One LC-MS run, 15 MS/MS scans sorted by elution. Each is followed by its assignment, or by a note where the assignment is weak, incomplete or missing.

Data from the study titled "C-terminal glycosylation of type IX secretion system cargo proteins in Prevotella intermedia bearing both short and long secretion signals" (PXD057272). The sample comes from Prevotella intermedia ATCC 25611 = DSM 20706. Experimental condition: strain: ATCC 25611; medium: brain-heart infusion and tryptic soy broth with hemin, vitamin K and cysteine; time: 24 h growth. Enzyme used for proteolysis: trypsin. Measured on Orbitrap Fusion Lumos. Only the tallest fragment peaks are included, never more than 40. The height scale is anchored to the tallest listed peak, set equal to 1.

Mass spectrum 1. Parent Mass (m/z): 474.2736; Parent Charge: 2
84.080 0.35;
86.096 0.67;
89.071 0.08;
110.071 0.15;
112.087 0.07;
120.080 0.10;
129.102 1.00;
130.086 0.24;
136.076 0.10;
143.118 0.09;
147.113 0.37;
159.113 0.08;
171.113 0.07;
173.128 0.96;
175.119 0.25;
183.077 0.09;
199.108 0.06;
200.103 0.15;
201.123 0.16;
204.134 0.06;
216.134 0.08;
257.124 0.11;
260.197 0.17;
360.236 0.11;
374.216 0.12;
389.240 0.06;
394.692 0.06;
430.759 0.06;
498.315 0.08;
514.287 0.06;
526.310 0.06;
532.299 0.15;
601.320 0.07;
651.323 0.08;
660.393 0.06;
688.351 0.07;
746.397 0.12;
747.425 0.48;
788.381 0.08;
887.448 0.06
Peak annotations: 147.113 y1 | 260.197 y2 | 389.240 y3 | 532.299 y4 | 660.393 y5 | 747.425 y6 | 374.216 y6++ | 430.759 y7++ | 201.123 b2 | 688.351 b6 | 129.102 y1-H2O | 130.086 y1-NH3 | 514.287 y4-H2O | 173.128 a2 | 216.134 internal SK | 84.080 K-NH3 immonium | 86.096 L/I immonium
Proposed peptide: SLSKE[+14.0157]ELK (0.80) / SLSKEE[+14.0157]LK (0.05)

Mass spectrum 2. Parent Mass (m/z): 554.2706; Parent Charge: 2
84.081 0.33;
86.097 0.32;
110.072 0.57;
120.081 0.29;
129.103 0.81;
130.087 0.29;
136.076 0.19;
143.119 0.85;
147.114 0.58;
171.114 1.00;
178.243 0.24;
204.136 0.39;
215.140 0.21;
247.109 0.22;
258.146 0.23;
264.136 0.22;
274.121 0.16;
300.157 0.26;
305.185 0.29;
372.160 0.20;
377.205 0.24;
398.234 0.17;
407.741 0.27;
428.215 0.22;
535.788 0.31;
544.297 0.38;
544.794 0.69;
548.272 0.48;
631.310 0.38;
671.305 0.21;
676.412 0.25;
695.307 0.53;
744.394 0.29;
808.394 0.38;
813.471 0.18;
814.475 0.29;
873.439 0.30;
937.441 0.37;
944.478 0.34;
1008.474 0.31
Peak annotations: 147.114 y1 | 377.205 y3 | 548.272 y5 | 695.307 y6 | 808.394 y7 | 937.441 y8 | 1008.474 y9 | 171.114 b2 | 300.157 b3 | 129.103 y1-H2O | 130.087 y1-NH3 | 631.310 y6-CH4SO | 744.394 y7-CH4SO | 873.439 y8-CH4SO | 944.478 y9-CH4SO | 143.119 a2 | 84.081 K-NH3 immonium | 86.097 L/I immonium
Proposed peptide: VAELM[+15.9949]GNSE[+14.0157]K (0.75) / another sequence or form (0.25)

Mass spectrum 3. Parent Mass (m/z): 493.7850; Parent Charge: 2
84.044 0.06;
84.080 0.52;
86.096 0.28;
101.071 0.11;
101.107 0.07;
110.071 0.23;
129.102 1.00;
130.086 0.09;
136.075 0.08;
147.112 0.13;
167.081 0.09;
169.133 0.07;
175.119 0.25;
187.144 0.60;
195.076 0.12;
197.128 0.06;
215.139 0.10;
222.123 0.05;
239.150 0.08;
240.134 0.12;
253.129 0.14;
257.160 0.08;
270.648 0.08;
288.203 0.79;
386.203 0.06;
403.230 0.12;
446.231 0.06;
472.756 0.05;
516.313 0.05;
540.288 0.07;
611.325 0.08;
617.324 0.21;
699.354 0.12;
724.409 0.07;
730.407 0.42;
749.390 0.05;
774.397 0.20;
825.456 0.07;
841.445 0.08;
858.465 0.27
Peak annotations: 175.119 y1 | 288.203 y2 | 403.230 y3 | 617.324 y5 | 730.407 y6 | 858.465 y7 | 257.160 b2 | 386.203 y3-NH3 | 841.445 y7-NH3 | 239.150 b2-H2O | 240.134 b2-NH3 | 101.107 a1 | 84.044 Q-NH3 immonium | 84.080 K-NH3 immonium | 86.096 L/I immonium | 101.071 Q immonium
Proposed peptide: KQLAE[+14.0157]DLR (0.85) / another sequence or form (0.15)
Formula: C42H75N13O14 | Order taken from the database: A4-E5

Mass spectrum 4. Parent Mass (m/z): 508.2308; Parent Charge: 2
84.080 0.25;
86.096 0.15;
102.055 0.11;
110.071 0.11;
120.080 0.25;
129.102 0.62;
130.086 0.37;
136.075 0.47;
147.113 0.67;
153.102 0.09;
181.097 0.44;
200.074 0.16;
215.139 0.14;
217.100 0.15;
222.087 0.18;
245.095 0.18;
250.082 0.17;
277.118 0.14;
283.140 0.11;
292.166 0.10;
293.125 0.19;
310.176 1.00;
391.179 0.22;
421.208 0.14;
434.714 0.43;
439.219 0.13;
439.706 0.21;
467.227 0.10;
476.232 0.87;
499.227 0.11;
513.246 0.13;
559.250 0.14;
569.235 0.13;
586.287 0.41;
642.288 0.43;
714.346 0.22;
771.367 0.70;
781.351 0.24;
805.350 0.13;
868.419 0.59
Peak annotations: none
Proposed peptide: unassigned

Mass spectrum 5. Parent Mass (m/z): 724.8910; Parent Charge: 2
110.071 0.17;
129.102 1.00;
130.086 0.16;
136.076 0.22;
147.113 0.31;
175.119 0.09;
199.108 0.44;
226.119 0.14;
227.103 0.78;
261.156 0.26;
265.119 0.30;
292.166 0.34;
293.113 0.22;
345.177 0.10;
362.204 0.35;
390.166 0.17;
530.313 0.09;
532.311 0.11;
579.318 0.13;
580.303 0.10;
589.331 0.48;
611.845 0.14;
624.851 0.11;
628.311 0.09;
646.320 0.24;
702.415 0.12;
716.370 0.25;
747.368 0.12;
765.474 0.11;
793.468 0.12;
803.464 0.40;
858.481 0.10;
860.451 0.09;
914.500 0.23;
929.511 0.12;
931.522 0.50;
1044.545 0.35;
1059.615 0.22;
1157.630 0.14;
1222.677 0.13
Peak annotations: 147.113 y1 | 261.156 y2 | 362.204 y3 | 532.311 y5 | 589.331 y6 | 702.415 y7 | 803.464 y8 | 931.522 y9 | 1059.615 y10 | 530.313 y10++ | 1222.677 y11 | 611.845 y11++ | 227.103 b2 | 390.166 b3 | 646.320 b5 | 747.368 b6 | 860.451 b7 | 129.102 y1-H2O | 130.086 y1-NH3 | 345.177 y3-NH3 | 914.500 y9-NH3 | 628.311 b5-H2O | 199.108 a2 | 265.119 internal EY-CO | 292.166 internal YK | 293.113 internal EY | 136.076 Y immonium
Proposed peptide: [+26.0157]-AEYKQTIGGITNK (0.90)
Order taken from the database: A1-E2, G9-I10

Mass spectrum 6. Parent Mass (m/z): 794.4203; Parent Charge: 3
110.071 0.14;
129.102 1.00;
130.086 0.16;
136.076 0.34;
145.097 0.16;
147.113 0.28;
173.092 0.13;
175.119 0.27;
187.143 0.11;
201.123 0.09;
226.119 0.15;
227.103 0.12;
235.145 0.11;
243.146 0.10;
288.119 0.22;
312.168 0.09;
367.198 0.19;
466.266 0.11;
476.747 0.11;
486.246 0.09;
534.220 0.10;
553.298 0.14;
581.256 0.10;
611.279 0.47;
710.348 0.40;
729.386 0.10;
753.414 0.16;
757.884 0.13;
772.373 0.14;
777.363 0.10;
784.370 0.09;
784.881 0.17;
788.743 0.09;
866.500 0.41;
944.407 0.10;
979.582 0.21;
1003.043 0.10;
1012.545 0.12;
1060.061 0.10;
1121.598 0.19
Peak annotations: 147.113 y1 | 367.198 y3 | 466.266 y4 | 553.298 y5 | 753.414 y7 | 866.500 y8 | 979.582 y9 | 944.407 b8 | 757.884 b13++ | 129.102 y1-H2O | 130.086 y1-NH3 | 235.145 a2 | 110.071 H immonium | 136.076 Y immonium
Proposed peptide: VYNHDLSDSKNKIITVSVGYK via the M+1 peak (0.85) / another sequence or form (0.15)
Formula: C106H170N28O34 | Order taken from the database: V1-D8, S9-K12, T15-V16, G19-Y20

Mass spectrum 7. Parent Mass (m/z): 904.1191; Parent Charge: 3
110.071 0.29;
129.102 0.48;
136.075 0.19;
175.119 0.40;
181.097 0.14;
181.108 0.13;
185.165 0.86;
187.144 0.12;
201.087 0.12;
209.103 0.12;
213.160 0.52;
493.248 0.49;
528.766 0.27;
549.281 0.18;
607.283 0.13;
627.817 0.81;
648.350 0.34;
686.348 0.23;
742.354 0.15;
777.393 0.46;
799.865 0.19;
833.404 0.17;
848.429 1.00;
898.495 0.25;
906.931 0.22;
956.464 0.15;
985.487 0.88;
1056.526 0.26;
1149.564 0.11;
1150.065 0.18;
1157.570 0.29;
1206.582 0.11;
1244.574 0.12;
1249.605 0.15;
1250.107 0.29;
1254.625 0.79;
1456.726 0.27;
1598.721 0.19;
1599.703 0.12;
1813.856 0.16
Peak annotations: 175.119 y1 | 549.281 y4 | 648.350 y5 | 777.393 y6 | 848.429 y7 | 985.487 y8 | 493.248 y8++ | 1056.526 y9 | 528.766 y9++ | 1157.570 y10 | 1254.625 y11 | 627.817 y11++ | 742.354 y13++ | 1598.721 y14 | 799.865 y14++ | 906.931 y16++ | 956.464 y17++ | 1149.564 y21++ | 1249.605 y23++ | 833.404 y23+++ | 213.160 b2 | 898.495 b9 | 1456.726 b14 | 185.165 a2 | 181.108 internal AH-CO | 201.087 internal AE | 209.103 internal AH | 607.283 internal PTAHAE | 110.071 H immonium | 1150.065 y21++ M+1 | 1250.107 y23++ M+1
Proposed peptide: IVAEGSNKVTIDNDPTAHAEVC[+57.0215]TIR (0.99)
Formula: C113H188N34O41S | Termini: one end was not made by the enzyme | Order taken from the database: I1-V2, A3-E4, G5-K8, T10-I11, N13-D14, C22-I24

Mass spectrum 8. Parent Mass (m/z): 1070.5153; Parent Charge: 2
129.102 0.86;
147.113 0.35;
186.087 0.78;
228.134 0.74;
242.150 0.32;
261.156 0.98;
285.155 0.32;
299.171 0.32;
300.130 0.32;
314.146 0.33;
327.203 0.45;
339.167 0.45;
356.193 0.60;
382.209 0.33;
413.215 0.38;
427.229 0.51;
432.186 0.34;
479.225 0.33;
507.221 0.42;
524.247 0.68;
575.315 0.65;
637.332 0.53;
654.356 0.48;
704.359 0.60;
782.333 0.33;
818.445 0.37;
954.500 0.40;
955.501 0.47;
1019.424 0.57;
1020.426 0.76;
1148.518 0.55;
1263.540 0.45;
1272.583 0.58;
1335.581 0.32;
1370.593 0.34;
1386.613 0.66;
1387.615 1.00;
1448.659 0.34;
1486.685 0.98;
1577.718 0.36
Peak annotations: none
Proposed peptide: none found

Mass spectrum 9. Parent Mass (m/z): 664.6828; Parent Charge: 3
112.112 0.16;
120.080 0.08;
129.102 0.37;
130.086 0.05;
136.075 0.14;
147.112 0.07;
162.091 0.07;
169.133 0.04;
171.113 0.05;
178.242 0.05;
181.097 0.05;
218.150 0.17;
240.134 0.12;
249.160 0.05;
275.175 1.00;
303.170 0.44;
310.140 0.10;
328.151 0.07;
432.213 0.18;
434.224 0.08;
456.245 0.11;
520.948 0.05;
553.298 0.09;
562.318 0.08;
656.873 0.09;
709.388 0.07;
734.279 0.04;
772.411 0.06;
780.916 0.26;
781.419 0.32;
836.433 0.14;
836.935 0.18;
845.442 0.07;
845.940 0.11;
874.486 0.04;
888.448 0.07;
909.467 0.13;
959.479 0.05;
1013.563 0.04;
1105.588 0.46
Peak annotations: 147.112 y1 | 218.150 y2 | 434.224 y4 | 562.318 y5 | 709.388 y6 | 909.467 y8 | 1105.588 y10 | 553.298 y10++ | 780.916 y14++ | 520.948 y14+++ | 845.442 y15++ | 303.170 b2 | 432.213 b3 | 129.102 y1-H2O | 130.086 y1-NH3 | 836.433 y15-H2O++ | 162.091 a1 | 275.175 a2 | 171.113 internal VA | 310.140 internal EPT-H2O | 328.151 internal EPT | 456.245 internal PTEK | 120.080 F immonium | 136.075 Y immonium | 781.419 y14++ M+1 | 836.935 y15-H2O++ M+1 | 845.940 y15++ M+1
Proposed peptide: [+26.0157]-YLEPTEKPVAEFKTDAK (0.85) / another sequence or form (0.15)
Order taken from the database: Y1-L2, P4-K7, P8-V9, A10-E11, T14-D15

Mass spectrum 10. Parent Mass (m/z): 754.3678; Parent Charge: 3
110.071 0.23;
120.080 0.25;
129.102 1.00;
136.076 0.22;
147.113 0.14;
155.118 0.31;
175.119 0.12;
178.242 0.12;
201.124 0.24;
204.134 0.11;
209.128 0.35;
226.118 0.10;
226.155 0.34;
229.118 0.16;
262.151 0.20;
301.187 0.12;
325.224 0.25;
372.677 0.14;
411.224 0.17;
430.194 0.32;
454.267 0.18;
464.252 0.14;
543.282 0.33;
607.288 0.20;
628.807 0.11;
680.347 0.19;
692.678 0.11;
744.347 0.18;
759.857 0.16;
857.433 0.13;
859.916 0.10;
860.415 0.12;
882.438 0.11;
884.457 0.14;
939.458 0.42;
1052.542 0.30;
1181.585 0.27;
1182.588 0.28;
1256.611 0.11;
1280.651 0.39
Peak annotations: 147.113 y1 | 204.134 y2 | 607.288 y6 | 744.347 y7 | 372.677 y7++ | 857.433 y8 | 1256.611 y12 | 628.807 y12++ | 759.857 y14++ | 859.916 y16++ | 430.194 b4 | 543.282 b5 | 129.102 y1-H2O | 1181.585 y11-H2O | 110.071 H immonium | 120.080 F immonium | 860.415 y16++ M+1 | 1182.588 y11-H2O M+1
Proposed peptide: GEKDISLFDGDLNIHANMSGK (0.55) / GEKDISLFDGDLNIHANM[+15.9949]AGK (0.35)

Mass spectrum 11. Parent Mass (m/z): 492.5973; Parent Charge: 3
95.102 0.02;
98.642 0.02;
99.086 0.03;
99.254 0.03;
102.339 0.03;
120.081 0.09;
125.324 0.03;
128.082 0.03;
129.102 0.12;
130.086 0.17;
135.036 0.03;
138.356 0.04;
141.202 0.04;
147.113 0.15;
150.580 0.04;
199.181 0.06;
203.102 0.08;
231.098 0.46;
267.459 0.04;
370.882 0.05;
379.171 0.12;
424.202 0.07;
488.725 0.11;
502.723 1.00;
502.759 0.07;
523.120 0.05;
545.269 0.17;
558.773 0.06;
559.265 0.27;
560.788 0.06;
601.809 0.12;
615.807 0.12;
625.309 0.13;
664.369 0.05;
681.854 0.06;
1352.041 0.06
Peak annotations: 147.113 y1 | 560.788 y10++ | 625.309 y11++ | 681.854 y12++ | 129.102 y1-H2O | 130.086 y1-NH3 | 199.181 a2
Proposed peptide: IIEGPQQAEILVK + a calcium ion in place of two protons (+37.947 Da) (site open) (0.40) / another sequence or form (0.60)

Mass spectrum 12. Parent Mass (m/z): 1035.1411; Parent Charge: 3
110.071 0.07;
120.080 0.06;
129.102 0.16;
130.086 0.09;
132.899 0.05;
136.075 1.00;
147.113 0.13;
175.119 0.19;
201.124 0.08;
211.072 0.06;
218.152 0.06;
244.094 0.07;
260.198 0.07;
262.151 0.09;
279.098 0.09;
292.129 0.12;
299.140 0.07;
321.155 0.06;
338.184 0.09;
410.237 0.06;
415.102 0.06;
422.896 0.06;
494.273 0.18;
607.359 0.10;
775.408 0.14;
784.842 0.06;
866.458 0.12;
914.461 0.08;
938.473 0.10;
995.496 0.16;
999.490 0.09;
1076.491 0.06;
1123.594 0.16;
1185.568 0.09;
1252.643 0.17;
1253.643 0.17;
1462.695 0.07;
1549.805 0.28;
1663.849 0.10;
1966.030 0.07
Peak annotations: 175.119 y1 | 338.184 y2 | 494.273 y4 | 607.359 y5 | 866.458 y7 | 995.496 y8 | 1123.594 y9 | 1252.643 y10 | 1549.805 y13 | 775.408 y13++ | 1663.849 y14 | 999.490 y17++ | 292.129 b3 | 321.155 y2-NH3 | 201.124 internal TV | 244.094 internal NE | 279.098 internal YD | 136.075 Y immonium | 1253.643 y10 M+1
Proposed peptide: AGYYDYNEQGNYNPTVEKEC[+57.0215]VIGVYR via the M+2 peak (0.85) / another sequence or form (0.15)
Formula: C137H197N35O46S | Order taken from the database: A1-Y3, Y4-Q9, G10-Y12, P14-V16, C20-V21, G23-V24

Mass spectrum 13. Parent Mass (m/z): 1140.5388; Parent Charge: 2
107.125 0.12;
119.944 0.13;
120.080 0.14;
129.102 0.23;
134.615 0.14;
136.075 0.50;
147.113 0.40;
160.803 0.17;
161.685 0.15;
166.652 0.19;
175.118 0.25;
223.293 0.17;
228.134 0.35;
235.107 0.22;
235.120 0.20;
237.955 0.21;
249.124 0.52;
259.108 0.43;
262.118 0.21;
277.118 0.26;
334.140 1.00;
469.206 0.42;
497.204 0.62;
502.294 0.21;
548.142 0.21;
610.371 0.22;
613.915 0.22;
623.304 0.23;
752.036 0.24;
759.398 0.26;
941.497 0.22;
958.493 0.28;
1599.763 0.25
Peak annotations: 147.113 y1 | 502.294 y4 | 759.398 y6 | 958.493 y8 | 1599.763 y14 | 277.118 b2 | 334.140 b3 | 497.204 b4 | 129.102 y1-H2O | 259.108 b2-H2O | 249.124 a2 | 469.206 a4 | 262.118 internal FN | 120.080 F immonium | 136.075 Y immonium
Proposed peptide: [+42.0106]-AYGYLADFNGHAAQEQNQLK (0.35) / another sequence or form (0.65)

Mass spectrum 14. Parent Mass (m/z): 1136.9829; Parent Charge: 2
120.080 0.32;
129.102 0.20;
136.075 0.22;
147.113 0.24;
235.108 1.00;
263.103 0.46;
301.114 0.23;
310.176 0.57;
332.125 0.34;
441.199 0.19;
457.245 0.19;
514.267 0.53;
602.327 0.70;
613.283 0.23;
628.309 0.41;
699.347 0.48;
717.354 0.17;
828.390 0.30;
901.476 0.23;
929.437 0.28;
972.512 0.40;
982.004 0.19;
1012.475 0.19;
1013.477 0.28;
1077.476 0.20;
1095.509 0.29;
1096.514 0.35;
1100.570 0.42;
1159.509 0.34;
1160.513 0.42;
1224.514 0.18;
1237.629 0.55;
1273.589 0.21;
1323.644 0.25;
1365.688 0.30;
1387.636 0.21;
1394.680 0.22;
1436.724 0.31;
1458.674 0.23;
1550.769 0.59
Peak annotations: 147.113 y1 | 310.176 y2 | 457.245 y3 | 514.267 y4 | 628.309 y5 | 699.347 y6 | 828.390 y7 | 929.437 y8 | 263.103 b2 | 129.102 y1-H2O | 332.125 b3-H2O | 235.108 a2 | 120.080 F immonium | 136.075 Y immonium
Proposed peptide: DFSTDSGAAN[+0.9840]IMMTEANGFYK via the M+2 peak (0.90)
Formula: C97H143N23O36S2 | Order taken from the database: D1-F2, S3-M13

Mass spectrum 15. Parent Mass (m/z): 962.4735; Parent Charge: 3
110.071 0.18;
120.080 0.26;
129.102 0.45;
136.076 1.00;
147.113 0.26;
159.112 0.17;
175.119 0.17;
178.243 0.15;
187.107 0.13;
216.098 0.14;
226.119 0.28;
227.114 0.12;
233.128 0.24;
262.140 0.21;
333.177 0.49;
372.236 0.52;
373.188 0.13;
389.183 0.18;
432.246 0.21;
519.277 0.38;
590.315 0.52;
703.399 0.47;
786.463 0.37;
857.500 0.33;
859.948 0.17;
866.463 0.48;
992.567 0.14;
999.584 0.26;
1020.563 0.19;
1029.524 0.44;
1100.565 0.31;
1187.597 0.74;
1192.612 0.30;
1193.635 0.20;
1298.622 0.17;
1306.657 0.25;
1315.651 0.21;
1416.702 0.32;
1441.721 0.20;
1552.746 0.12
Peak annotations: 147.113 y1 | 262.140 y2 | 333.177 y3 | 432.246 y4 | 519.277 y5 | 590.315 y6 | 703.399 y7 | 866.463 y8 | 1029.524 y9 | 1100.565 y10 | 1187.597 y11 | 1315.651 y12 | 1416.702 y13 | 372.236 b3 | 786.463 b6 | 857.500 b7 | 1020.563 b8 | 1192.612 b10 | 1306.657 b11 | 129.102 y1-H2O | 1298.622 y12-NH3 | 227.114 b2-NH3 | 1552.746 b13-H2O | 992.567 a8 | 159.112 internal SV-CO | 187.107 internal SV | 216.098 internal QS | 136.076 Y immonium
Proposed peptide: SRKW[+15.9949]IVAYGDNYTQSAYYLASVADK (0.60) / another sequence or form (0.40)